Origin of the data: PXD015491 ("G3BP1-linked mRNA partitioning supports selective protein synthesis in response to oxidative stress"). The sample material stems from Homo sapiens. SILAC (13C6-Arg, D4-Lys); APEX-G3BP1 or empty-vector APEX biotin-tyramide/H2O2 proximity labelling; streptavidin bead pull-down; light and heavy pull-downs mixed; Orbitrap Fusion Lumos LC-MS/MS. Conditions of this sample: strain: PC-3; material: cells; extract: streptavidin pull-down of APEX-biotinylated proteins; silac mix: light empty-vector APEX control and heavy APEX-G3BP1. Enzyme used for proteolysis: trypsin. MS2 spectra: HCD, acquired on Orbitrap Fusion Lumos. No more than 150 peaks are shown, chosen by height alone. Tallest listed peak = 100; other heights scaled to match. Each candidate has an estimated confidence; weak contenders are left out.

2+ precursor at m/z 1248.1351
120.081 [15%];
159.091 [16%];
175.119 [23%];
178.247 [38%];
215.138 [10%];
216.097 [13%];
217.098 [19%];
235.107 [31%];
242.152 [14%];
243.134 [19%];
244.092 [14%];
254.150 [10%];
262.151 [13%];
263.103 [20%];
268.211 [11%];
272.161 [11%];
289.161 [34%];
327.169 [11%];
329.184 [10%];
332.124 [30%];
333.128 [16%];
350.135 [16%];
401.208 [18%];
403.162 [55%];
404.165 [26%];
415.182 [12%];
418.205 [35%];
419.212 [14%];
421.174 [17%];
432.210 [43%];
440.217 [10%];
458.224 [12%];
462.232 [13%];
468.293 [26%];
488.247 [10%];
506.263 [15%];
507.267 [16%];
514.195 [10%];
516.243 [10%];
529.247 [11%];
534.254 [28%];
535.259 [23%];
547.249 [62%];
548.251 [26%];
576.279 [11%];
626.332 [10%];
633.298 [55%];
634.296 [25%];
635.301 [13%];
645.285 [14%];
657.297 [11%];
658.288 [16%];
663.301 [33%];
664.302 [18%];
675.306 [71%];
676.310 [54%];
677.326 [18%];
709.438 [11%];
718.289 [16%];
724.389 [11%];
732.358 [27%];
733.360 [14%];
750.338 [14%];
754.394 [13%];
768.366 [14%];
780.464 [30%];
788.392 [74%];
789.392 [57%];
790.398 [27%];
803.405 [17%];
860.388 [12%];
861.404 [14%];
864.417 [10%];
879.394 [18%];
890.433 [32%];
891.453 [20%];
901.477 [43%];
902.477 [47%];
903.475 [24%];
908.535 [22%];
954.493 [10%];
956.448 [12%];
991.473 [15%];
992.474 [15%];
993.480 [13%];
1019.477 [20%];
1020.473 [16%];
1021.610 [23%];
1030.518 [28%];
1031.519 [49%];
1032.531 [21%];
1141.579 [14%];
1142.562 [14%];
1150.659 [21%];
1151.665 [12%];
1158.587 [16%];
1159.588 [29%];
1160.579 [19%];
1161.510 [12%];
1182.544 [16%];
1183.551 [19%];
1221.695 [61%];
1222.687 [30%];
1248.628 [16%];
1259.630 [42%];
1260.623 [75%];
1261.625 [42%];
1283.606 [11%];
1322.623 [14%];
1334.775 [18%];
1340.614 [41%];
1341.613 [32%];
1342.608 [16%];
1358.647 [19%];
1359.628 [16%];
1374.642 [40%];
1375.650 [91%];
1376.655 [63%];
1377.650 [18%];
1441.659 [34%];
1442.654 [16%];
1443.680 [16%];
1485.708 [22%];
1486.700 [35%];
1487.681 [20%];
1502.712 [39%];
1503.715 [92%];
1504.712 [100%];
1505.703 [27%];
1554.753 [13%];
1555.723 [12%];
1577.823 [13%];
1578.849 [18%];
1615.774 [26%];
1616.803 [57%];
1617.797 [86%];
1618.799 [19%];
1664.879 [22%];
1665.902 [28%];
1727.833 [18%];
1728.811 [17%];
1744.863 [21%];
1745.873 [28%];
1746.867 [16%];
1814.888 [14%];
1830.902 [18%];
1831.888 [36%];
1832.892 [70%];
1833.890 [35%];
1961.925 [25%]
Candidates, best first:
1) LEGDSTDLSDQIAELQAQIAELK(+8.01) [0.90]
Modified residues: a heavy SILAC label on K23
Elemental formula: C99[13C]6H175N25[15N]2O42
Share of listed intensity explained: 9%
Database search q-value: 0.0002
From protein: Myosin-9 (MYH9, P35579)
Species: Homo sapiens
Measured neutral mass: 2494.256 Da
Order not fixed by the main ion series: L1-E2, G3-D4, S5-D7, S9-Q11, Q18-I19, A20-E21, L22-K23
Fragment matches: 268.211: y2; 468.293: y4; 709.438: y6; 780.464: y7; 908.535: y8; 1021.610: y9; 1150.659: y10; 1221.695: y11; 1334.775: y12; 1664.879: y15; 243.134: b2; 415.182: b4; 718.289: b7; 1161.510: b11; 215.138: a2; 272.161: a3; 1151.665: y10 isotope